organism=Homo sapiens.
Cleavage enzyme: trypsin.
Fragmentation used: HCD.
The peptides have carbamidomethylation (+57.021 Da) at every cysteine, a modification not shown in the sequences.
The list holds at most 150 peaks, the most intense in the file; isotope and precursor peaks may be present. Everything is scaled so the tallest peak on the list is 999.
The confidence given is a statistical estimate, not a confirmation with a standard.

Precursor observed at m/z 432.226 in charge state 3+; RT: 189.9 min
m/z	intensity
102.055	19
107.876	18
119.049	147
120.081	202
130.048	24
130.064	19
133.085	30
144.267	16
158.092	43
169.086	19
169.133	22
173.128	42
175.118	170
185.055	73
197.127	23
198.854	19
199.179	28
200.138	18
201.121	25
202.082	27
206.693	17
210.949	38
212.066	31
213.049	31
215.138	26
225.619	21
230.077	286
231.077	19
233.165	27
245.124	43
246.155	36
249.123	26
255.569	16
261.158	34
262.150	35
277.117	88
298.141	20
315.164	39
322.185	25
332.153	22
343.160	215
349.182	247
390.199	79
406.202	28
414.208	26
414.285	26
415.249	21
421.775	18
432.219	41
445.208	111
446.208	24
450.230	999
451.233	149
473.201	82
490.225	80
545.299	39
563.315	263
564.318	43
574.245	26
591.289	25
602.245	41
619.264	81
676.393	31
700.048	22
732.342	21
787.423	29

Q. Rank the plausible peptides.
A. DNLFEIITSSR
Confidence: very high
Competing matches: none in contention

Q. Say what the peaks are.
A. 450.23 y4+, 230.08 b2+, 563.32 y5+, 349.18 y3+, 343.16 b3+, 120.08 imm F, 175.12 y1+, 451.23 y4+ M+1, 277.12 internal-FE, 473.20 b4-NH3+, 619.26 b5+, 490.23 b4+, 390.20 internal-LFE, 158.09 y1-NH3+, 564.32 y5+ M+1, 245.12 y2-NH3+, 432.22 y4-H2O+, 602.25 b5-NH3+, 545.30 y5-H2O+, 315.16 a3+, 262.15 y2+, 261.16 internal-LF, 676.39 y6+, 213.05 b2-NH3+, 212.07 b2-H2O+, 787.42 y7-H2O+, 233.17 internal-LF-CO, 202.08 a2+, 249.12 internal-FE-CO, 215.14 internal-IT, 197.13 internal-IT-H2O, 332.15 y3-NH3+, 225.62 y4++, 231.08 b2+ M+1, 102.06 imm E